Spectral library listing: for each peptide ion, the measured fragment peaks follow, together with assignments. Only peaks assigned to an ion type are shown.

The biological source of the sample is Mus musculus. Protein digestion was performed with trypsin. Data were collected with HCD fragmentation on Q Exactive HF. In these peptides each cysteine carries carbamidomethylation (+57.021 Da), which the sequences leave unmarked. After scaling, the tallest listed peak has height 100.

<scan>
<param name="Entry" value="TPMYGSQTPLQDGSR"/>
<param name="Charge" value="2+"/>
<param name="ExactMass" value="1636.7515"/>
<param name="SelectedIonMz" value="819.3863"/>
<MZ>136.0760 158.0928 171.1131 175.1194 181.0974 199.1082 201.1061 221.0924 229.1008 267.1164 295.1114 312.1379 319.1727 330.1491 352.1328 392.1650 434.2006 449.1857 465.2171 493.2126 550.2338 562.2595 755.3708 772.3964 873.4440 984.4738 1088.5333 1145.5549 1308.6212 1439.6539</MZ>
<rel>27 8 59 33 6 56 27 8 34 20 9 27 100 36 7 13 18 6 22 11 6 13 6 72 22 8 22 61 26 7</rel>
<assignment>"imm(Y)" "y1-NH3+" "a2+" "y1+" "b2-H2O+" "b2+" "internal PM-CO" "internal YG" "internal PM" "internal MY-CO" "internal MY" "b3-H2O+" "y3+" "b3+" "internal MYG" "internal PMY" "y4+" "internal PMYG" "a4+" "b4+" "b5+" "y5+" "y7-NH3+" "y7+" "y8+" "y9-NH3+" "y10+" "y11+" "y12+" "y13+"</assignment>
</scan>
Estimated confidence: confident

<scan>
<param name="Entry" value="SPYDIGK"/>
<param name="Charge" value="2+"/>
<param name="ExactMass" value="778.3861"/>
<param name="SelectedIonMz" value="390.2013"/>
<MZ>129.1025 130.0865 136.0758 143.1182 147.1129 157.0973 171.1131 185.0922 186.1239 187.1078 201.1235 204.1345 229.1184 233.1286 251.1026 261.1233 279.0977 286.1394 299.2076 317.2184 330.1451 346.6844 348.1557 376.1505 392.1816 414.2355 415.2180 432.2456 449.2026 463.1830 489.2342 546.2568 577.2982 595.3091 674.3511 692.3634</MZ>
<rel>51 26 42 1 31 73 1 21 24 8 10 100 4 33 7 9 19 3 2 72 6 17 2 57 3 1 4 40 3 8 5 2 2 70 2 8</rel>
<assignment>"y1-H2O+" "y1-NH3+" "imm(Y)" "internal IG-CO" "y1+" "a2+" "internal IG" "b2+" "y2-H2O+" "y2-NH3+" "internal DI-CO" "y2+" "internal DI" "internal PY-CO" "internal YD-CO" "internal PY" "internal YD" "internal DIG" "y3-H2O+" "y3+" "b3-H2O+" "y6++" "b3+" "internal PYD" "internal YDI" "y4-H2O+" "y4-NH3+" "y4+" "internal YDIG" "b4+" "internal PYDI" "internal PYDIG" "y5-H2O+" "y5+" "y6-H2O+" "y6+"</assignment>
</scan>
Estimated confidence: confident

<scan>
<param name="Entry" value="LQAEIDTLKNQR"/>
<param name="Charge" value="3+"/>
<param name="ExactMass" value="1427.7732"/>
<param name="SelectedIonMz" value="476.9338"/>
<MZ>158.0926 175.1193 225.1237 242.1503 286.1514 303.1779 313.1874 380.2275 400.1942 417.2211 494.2825 545.3165 658.4005 759.4481 857.4505 874.4760 987.5592</MZ>
<rel>16 79 36 32 10 21 13 11 11 66 11 89 48 67 10 100 31</rel>
<assignment>"y1-NH3+" "y1+" "b2-NH3+" "b2+" "y2-NH3+" "y2+" "b3+" "y6++" "y3-NH3+" "y3+" "y8++" "y4+" "y5+" "y6+" "y7-NH3+" "y7+" "y8+"</assignment>
</scan>
Estimated confidence: confident

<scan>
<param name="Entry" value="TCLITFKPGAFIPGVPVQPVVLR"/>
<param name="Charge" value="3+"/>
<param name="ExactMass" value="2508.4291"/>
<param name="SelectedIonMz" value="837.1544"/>
<MZ>120.0811 127.0869 155.0817 169.1337 175.1192 197.1287 226.1188 226.1552 234.0909 246.1273 254.1501 262.0858 274.1221 276.1709 288.2032 296.1971 325.1872 373.1873 375.1699 387.2063 387.2715 454.2902 460.2592 486.2718 488.2545 521.3091 566.3666 571.2922 578.3305 583.3934 589.3024 620.3788 694.4241 711.4530 718.3608 736.3710 810.5215 890.5474 907.5734 1006.6429 1063.6647 1160.7167 1236.6467 1349.7330 1645.9822 1646.9869</MZ>
<rel>10 5 41 16 7 12 8 8 4 2 14 29 2 4 3 4 15 15 25 2 2 8 2 12 5 2 4 3 2 33 3 2 3 14 4 3 7 3 100 3 8 58 4 2 3 4</rel>
<assignment>"imm(F)" "internal PG-CO" "internal PG" "internal VP-CO" "y1+" "internal VP" "internal QP" "internal KP" "a2+" "internal CL-CO" "internal PGV" "b2+" "internal CL" "internal FK" "y2+" "internal VPV" "internal PVQ" "internal PGAF" "b3+" "internal CLI" "y3+" "y8++" "a4+" "internal PGAFI" "b4+" "internal PVQPV" "y5-NH3+" "b5-H2O+" "internal PGVPVQ" "y5+" "b5+" "internal PVQPVV" "y6-NH3+" "y6+" "b6-H2O+" "b6+" "y7+" "y8-NH3+" "y8+" "y9+" "y10+" "y11+" "b11+" "b12+" "y16+" "y16+ isotope"</assignment>
</scan>
Estimated confidence: confident

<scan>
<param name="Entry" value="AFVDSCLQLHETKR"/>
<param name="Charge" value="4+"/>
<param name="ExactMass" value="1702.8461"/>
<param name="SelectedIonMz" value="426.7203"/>
<MZ>110.0717 120.0811 133.0433 158.0925 175.1192 187.1080 191.1181 215.1027 219.1130 223.1554 242.1500 246.1272 248.0699 251.1506 267.1089 274.1215 335.6851 404.2617 533.3047 627.3251 670.3644 783.4481 894.4811 911.5059 1024.5869</MZ>
<rel>55 100 9 4 31 5 38 5 10 17 8 8 6 17 4 3 7 12 20 5 21 14 4 8 4</rel>
<assignment>"imm(H)" "imm(F)" "imm(C(cam))" "y1-NH3+" "y1+" "internal VD-CO" "a2+" "internal VD" "b2+" "internal LH-CO" "internal LQ" "internal CL-CO" "internal SC" "internal LH" "internal HE" "internal CL" "y5++" "y3+" "y4+" "y10-H2O++" "y5+" "y6+" "y7-NH3+" "y7+" "y8+"</assignment>
</scan>
Estimated confidence: confident